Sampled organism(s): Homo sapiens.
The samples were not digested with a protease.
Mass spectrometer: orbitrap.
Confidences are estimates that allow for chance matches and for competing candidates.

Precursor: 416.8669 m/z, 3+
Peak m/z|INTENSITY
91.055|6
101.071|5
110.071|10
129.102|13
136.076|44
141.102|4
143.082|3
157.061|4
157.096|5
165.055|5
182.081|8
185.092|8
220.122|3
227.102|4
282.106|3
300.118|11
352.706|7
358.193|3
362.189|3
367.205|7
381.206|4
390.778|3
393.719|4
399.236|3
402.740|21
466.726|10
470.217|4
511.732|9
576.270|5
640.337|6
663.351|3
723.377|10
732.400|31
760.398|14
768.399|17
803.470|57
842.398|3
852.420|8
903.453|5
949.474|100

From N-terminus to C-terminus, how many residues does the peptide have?
Residue count: 10.

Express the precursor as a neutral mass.
Neutral mass = 3 × (m/z − 1.00728) = 1247.579 Da.

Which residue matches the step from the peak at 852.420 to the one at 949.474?
The peaks are 97.054 apart, matching proline (P) with residue mass 97.053.

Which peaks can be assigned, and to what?
y1 +Y (182.081) | y5 (723.377) | y5^2 (362.189) | y6 +E (852.420) | y7 +P (949.474) | y9^2 +SD (576.270) | b2 +PS (185.092) | b3 +D (300.118) | y7-17^2 (466.726) | b3-18 (282.106) | a2 (157.096) | internal PE (227.102) | internal PEERK (640.337) | internal PEERKQ (768.399) | immonium Q (101.071) | immonium Y (136.076)

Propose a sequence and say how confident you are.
{"PSDPEERKQY": "99%"}